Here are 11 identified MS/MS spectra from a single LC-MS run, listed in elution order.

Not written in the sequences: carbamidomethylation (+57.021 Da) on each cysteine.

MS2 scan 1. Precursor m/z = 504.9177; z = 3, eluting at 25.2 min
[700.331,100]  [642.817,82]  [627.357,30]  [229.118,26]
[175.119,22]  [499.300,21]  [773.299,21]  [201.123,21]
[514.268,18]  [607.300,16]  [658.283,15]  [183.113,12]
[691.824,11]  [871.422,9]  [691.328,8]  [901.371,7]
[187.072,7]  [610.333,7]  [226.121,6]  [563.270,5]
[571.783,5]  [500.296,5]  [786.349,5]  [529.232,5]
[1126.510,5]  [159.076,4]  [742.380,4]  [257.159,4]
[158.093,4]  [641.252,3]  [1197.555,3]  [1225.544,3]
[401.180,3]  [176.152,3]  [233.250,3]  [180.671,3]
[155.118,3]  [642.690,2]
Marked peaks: {"175.119": "y1 +R", "499.300": "y4 +PQV", "627.357": "y5 +Q", "742.380": "y6 +D", "871.422": "y7 +E", "514.268": "y8++ +R", "571.783": "y9++ +D", "607.300": "y10++ +A", "642.817": "y11++ +A", "700.331": "y12++ +D", "229.118": "b2 +ID", "158.093": "y1-NH3", "257.159": "y2-NH3", "610.333": "y5-NH3", "563.270": "y9-NH3++", "691.328": "y12-H2O++", "691.824": "y12-NH3++", "201.123": "a2", "159.076": "int. DA-CO", "187.072": "int. DA", "226.121": "int. QP", "401.180": "int. DRE"}
Suggested sequence: IDAADREDQPQVR
Confidence in the match: almost certain, 99%
Calculated mass: 1511.7328 Da
Protein's organism: Cupriavidus metallidurans

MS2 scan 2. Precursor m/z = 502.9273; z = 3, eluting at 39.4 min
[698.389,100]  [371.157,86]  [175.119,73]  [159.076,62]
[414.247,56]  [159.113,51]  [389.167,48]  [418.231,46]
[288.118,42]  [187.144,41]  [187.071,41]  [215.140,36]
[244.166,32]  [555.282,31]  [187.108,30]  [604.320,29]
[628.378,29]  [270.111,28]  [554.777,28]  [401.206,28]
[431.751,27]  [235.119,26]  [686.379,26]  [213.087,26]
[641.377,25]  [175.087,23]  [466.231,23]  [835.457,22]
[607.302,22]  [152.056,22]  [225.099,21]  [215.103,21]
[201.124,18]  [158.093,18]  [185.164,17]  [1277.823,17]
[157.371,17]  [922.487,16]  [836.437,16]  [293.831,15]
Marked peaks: {"175.119": "y1 +R", "414.247": "y4 +PAA", "641.377": "y6 +QV", "698.389": "y7 +G", "835.457": "y8 +H", "418.231": "y8++", "922.487": "y9 +S", "554.777": "y11++ +DA", "604.320": "y12++ +V", "187.071": "b2 +AD", "158.093": "y1-NH3", "159.076": "a2", "555.282": "y11++ isotope"}
Suggested sequence: ADIVDASHGQVPAAR
Confidence in the match: almost certain, 99%
Calculated mass: 1505.7587 Da
Protein's organism: Cupriavidus metallidurans

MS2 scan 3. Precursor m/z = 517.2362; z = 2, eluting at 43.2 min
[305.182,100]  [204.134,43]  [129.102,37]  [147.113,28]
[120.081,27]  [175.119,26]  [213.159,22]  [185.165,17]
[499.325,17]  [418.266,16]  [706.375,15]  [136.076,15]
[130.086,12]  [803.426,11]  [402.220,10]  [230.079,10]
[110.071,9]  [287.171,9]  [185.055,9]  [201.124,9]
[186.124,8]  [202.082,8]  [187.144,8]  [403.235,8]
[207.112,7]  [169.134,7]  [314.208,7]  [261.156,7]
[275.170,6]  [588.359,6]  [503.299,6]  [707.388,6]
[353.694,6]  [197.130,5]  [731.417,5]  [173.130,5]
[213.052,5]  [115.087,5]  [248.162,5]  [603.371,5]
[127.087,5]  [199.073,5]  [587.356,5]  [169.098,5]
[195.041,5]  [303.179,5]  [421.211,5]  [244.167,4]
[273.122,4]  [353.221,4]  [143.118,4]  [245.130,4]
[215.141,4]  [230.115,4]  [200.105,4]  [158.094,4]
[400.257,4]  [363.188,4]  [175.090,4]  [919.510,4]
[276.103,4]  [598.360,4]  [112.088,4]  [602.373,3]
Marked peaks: {"147.113": "y1 +K", "248.162": "y2 +T", "129.102": "y1-H2O", "130.086": "y1-NH3", "199.073": "b2-CH4SO", "120.081": "imm F"}
Suggested sequence: M[+15.9949]DFQTFTK
Confidence in the match: highly likely, 90%
Calculated mass: 1032.4586 Da
Protein's organism: Cupriavidus metallidurans

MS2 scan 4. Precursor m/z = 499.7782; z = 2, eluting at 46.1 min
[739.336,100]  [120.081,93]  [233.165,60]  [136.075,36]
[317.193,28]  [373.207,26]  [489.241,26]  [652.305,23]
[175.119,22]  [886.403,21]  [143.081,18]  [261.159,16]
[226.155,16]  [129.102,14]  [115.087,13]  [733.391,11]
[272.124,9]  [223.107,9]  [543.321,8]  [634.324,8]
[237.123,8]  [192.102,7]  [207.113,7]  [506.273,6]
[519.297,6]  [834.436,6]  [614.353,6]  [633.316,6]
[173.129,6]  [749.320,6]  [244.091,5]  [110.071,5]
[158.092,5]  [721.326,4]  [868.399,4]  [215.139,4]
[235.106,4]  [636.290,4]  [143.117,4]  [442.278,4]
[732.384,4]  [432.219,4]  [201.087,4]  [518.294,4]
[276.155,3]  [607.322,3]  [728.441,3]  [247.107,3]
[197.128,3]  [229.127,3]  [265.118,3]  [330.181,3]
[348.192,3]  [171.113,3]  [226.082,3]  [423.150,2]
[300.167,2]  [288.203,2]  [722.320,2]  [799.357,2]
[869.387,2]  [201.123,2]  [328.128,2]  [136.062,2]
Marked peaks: {"276.155": "y2 +KE", "373.207": "y3 +P", "614.353": "y6 +AGI", "143.081": "b2 +AA", "272.124": "b3 +E", "115.087": "a2"}
Suggested sequence: AAEIAGIPKE
Confidence in the match: highly likely, 90%
Calculated mass: 997.5444 Da
Protein's organism: Cupriavidus metallidurans
Probable second peptide in the scan: LFSYGDAAR, charge 2, m/z 500.25; its peaks: y1 175.119, b2 261.159, y3 317.193, b3 348.192, y4 432.219, y5 489.241, y6 652.305, y7 739.336, y8 886.403

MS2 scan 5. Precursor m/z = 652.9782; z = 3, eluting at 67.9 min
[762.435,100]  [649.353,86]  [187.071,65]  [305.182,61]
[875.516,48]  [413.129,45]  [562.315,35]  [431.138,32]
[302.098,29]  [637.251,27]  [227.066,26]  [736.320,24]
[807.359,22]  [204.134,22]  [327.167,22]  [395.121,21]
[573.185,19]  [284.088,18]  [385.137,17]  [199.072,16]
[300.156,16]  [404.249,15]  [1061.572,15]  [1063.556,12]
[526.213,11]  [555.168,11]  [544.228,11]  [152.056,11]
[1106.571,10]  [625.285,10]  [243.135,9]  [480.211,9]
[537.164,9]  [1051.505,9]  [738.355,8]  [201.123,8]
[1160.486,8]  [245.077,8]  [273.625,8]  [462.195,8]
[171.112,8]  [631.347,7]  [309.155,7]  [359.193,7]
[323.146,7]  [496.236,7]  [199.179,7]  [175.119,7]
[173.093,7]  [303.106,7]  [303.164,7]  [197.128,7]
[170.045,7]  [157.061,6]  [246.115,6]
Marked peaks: {"496.236": "y4", "625.285": "y5 +E", "1051.505": "y10", "323.146": "b3 +HAN", "637.251": "b6 +PCG", "736.320": "b7 +V", "807.359": "b8 +A"}
Suggested sequence: HANPCGVAVGANALEAYDK
Confidence in the match: highly likely, 90%
Calculated mass: 1955.9160 Da
Protein's organism: Cupriavidus metallidurans

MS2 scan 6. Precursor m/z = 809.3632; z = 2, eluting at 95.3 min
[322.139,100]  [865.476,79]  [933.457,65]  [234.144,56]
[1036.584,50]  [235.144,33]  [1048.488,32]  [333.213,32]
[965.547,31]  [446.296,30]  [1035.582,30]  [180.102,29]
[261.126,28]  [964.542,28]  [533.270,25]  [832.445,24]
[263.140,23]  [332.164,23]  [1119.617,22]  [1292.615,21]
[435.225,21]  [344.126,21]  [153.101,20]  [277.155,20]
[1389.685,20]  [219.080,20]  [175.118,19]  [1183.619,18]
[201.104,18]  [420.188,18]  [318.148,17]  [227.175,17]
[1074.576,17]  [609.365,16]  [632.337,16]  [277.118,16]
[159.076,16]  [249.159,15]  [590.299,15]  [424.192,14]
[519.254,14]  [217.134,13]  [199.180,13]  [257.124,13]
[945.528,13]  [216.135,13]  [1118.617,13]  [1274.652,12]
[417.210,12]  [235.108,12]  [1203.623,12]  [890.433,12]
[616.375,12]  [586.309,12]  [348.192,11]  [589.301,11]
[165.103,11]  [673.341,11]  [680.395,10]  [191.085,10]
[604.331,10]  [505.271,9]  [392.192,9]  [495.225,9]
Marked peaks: {"175.118": "y1 +R", "586.309": "y4 +PWQ", "673.341": "y5 +S", "933.457": "y7 +PY", "1048.488": "y8 +D", "263.140": "b2 +VY", "392.192": "b3-H2O", "235.144": "a2"}
Suggested sequence: VYFCDPYSPWQR
Confidence in the match: highly likely, 90%
Calculated mass: 1616.7082 Da
Protein's organism: Cupriavidus metallidurans
Probable second peptide in the scan: SAYLM[+15.9949]AVGGAAYLVSK, charge 2, m/z 808.92; its peaks: b2 159.076, y2 234.144, b3 322.139, y3 333.213, b4 435.225, y4 446.296, y6 680.395, y9 865.476, y10 964.542, y11 1035.582

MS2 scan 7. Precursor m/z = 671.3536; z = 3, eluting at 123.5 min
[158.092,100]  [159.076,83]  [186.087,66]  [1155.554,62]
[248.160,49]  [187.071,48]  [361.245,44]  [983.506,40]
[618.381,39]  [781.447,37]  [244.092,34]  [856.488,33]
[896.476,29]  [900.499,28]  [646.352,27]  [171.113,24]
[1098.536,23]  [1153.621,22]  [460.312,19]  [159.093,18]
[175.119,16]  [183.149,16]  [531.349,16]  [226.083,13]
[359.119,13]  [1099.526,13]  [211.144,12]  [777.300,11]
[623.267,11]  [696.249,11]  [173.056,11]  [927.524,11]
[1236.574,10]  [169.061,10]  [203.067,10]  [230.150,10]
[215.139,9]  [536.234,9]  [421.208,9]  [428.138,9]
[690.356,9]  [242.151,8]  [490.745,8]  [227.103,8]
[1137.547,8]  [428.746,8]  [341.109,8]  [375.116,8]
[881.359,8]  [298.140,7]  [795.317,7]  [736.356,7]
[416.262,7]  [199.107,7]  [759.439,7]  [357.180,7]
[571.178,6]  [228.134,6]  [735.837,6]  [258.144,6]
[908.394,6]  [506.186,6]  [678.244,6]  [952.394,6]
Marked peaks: {"175.119": "y1 +R", "416.262": "y4 +AGL", "646.352": "y6 +TE", "759.439": "y7 +I", "856.488": "y8 +P", "428.746": "y8++", "927.524": "y9 +A", "1153.621": "y11 +PE", "244.092": "b3 +GAD", "357.180": "b4 +L", "158.092": "y1-NH3", "226.083": "b3-H2O", "242.151": "int. AGL", "298.140": "int. PEA"}
Suggested sequence: GADLLNFQPEAPITEAGLR
Confidence in the match: almost certain, 99%
Calculated mass: 2011.0375 Da
Protein's organism: Cupriavidus metallidurans

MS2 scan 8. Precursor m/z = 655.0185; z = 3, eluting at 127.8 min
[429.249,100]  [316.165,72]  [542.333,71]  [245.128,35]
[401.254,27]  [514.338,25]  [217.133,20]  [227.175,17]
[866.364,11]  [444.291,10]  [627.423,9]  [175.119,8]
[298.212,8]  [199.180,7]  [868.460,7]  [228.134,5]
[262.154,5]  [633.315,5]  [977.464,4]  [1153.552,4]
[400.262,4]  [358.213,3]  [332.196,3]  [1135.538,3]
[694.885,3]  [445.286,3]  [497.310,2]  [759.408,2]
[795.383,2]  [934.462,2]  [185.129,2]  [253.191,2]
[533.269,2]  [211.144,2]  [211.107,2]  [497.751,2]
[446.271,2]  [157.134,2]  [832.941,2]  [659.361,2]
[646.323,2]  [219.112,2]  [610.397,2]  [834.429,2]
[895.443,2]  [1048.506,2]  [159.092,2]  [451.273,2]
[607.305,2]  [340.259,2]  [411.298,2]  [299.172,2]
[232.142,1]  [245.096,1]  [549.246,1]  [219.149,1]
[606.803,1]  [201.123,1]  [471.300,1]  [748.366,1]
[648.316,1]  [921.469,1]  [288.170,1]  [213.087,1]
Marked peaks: {"175.119": "y1 +R", "451.273": "y8++", "659.361": "y12++", "694.885": "y13++ +A", "759.408": "y14++ +E", "832.941": "y15++ +F", "868.460": "y16++ +A", "228.134": "b2 +VQ", "299.172": "b3 +A", "646.323": "b6 +FEA", "211.107": "b2-NH3"}
Suggested sequence: VQAFEATLSDLFGGRPVR
Confidence in the match: highly likely, 90%
Calculated mass: 1962.0323 Da
Protein's organism: Cupriavidus metallidurans

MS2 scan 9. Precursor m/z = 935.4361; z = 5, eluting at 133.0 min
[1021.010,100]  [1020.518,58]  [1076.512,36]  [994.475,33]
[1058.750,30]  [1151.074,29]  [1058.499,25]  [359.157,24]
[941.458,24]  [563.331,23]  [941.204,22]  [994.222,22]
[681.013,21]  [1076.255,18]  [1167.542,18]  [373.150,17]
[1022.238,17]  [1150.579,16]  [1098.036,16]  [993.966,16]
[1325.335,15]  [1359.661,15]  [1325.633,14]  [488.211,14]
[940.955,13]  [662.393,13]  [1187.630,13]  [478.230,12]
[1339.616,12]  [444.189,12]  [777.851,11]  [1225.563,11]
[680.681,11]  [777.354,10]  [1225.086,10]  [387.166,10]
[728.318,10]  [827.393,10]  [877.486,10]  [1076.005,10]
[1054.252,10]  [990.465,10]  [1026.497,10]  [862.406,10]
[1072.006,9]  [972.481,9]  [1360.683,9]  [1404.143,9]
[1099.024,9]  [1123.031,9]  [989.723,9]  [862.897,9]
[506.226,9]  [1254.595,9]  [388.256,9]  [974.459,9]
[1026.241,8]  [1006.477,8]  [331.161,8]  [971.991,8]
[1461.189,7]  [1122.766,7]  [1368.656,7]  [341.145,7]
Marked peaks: {"563.331": "y5", "662.393": "y6 +V", "877.486": "y8 +SQ", "1187.630": "y10 +YF", "1359.661": "y12 +GD", "1099.024": "y18++", "1167.542": "y19++ +H", "1339.616": "y23++", "1404.143": "y24++ +E", "373.150": "b3 +GEW", "444.189": "b4 +A"}
Suggested sequence: GEWAEQPDFREPPLTLEGTADHWNHREDGDYFSQVGALFR
Confidence in the match: highly likely, 90%
Calculated mass: 4672.1432 Da
Protein's organism: Cupriavidus metallidurans

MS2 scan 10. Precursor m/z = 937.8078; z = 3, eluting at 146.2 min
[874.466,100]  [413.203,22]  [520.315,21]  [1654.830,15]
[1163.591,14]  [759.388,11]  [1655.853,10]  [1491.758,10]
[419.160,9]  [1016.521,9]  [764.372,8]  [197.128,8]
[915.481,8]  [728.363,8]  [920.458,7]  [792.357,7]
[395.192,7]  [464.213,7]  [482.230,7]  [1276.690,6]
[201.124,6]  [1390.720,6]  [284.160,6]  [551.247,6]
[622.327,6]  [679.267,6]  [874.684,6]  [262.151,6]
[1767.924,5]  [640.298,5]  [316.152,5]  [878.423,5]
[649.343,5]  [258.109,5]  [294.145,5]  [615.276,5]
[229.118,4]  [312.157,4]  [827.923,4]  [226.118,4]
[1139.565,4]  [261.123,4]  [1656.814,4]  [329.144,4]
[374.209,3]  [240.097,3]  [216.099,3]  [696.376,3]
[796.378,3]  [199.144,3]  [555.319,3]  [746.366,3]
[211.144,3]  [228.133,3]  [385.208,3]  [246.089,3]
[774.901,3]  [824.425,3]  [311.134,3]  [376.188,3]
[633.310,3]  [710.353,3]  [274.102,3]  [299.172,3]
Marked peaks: {"622.327": "y5", "759.388": "y6 +H", "915.481": "y8 +GV", "1016.521": "y9 +T", "1163.591": "y10 +F", "1276.690": "y11 +L", "1390.720": "y12 +N", "1491.758": "y13 +T", "1654.830": "y14 +Y", "827.923": "y14++", "1767.924": "y15 +I", "312.157": "b3 +[-17.0265]-QSI", "413.203": "b4 +T", "294.145": "b3-H2O", "395.192": "b4-H2O", "482.230": "b5-H2O", "640.298": "b7-H2O", "1139.565": "b12-H2O", "284.160": "a3", "385.208": "a4", "274.102": "int. ASD", "316.152": "int. SDI"}
Suggested sequence: [-17.0265]-QSITSSAASDIIYTNLFTGVHGNYIR
Confidence in the match: highly likely, 90%
Calculated mass: 2810.3875 Da
Protein's organism: Cupriavidus metallidurans

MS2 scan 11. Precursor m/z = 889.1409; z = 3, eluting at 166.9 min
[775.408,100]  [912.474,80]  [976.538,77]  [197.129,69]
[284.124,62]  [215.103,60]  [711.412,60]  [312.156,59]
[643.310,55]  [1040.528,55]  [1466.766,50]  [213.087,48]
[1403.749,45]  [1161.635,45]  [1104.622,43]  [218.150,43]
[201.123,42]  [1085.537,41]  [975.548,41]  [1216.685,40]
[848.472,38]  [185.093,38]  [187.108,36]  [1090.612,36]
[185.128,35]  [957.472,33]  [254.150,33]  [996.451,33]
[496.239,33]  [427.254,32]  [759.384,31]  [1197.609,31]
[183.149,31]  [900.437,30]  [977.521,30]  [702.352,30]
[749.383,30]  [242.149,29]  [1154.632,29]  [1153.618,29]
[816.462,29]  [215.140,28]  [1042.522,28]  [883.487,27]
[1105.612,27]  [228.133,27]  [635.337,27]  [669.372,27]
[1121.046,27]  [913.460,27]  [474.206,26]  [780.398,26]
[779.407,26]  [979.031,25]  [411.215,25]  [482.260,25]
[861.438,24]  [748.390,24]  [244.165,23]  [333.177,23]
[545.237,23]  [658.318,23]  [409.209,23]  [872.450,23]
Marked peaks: {"775.408": "y7", "912.474": "y8 +H", "1040.528": "y9 +Q", "1153.618": "y10 +I", "669.372": "y12++ +AL", "1466.766": "y13 +E", "975.548": "y17++", "215.103": "b2 +VD", "711.412": "y7-CH4SO", "848.472": "y8-CH4SO", "976.538": "y9-CH4SO", "482.260": "b5-H2O", "187.108": "a2", "427.254": "int. ALLE"}
Suggested sequence: VDLTASEWALLEALIQHPGM[+15.9949]IVSR
Confidence in the match: highly likely, 90%
Calculated mass: 2664.3945 Da
Protein's organism: Cupriavidus metallidurans

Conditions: The sample comes from Cupriavidus metallidurans CH34. Conditions of this sample: medium: Tris-buffered mineral salt medium with sodium gluconate. Proteolytic enzyme: trypsin. How were the spectra acquired? On Orbitrap Exploris 480, using HCD.